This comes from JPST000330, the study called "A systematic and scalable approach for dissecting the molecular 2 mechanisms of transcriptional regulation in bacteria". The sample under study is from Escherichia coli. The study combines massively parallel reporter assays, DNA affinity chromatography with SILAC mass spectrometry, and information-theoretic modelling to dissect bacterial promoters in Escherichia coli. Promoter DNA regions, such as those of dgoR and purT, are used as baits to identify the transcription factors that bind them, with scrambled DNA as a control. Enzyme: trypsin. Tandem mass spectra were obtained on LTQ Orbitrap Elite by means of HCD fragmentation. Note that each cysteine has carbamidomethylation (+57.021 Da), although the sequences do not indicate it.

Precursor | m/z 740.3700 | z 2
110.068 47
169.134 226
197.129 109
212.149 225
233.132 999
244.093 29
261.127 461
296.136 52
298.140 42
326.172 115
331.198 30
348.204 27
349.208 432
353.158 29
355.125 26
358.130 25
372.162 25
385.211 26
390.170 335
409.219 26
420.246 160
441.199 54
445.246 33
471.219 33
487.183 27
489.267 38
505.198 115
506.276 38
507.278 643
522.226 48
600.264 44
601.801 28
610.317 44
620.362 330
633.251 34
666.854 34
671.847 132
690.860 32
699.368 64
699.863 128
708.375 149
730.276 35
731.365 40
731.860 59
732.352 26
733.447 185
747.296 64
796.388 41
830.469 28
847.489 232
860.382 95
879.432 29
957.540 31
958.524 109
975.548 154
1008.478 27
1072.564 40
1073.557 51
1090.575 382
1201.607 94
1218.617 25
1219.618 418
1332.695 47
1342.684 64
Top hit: M[Oxidation]LEDQNLISAHGK[Label:13C(6)15N(2)]
Estimated confidence: 99%
Lower-ranked matches: none in contention
Chemical formula: C55[13C]6H102N16[15N]2O22S; Intensity explained: 86%; Bond coverage: 11 of 12; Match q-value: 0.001; Measured neutral mass: 1478.725 Da; Stretches of unproven order: G12-K13
Annotation:
ion	m/z
a2	233.13
y5	507.28
b2	261.13
y3	349.21
y11	1219.62
y10	1090.58
b3	390.17
y6	620.36
y8	847.49
y2	212.15
y7	733.45
y4	420.25
y9	975.55
precursor-CH4SO²⁺	708.38
b4	505.20
b3-CH4SO	326.17
b2-CH4SO	197.13
y9-NH3	958.52
b7	860.38
y11-H2O	1201.61
b6	747.30
precursor-NH3²⁺	731.86
b4-CH4SO	441.20
internal-SAH	296.14
y10-NH3	1073.56
y12	1332.70
y11²⁺	610.32
b7-CH4SO	796.39
y10-H2O	1072.56
precursor-H2O²⁺	731.37
y5-H2O	489.27
b6-NH3	730.28
b5	633.25
y12²⁺	666.85
internal-DQNL	471.22
y9-H2O	957.54
y3-H2O	331.20
internal-DQ	244.09
internal-SAHG	353.16
y11-NH3²⁺	601.80
y8-NH3	830.47
b4-H2O	487.18
internal-ISAH	409.22
precursor-NH3²⁺ iso1	732.35
b3-H2O	372.16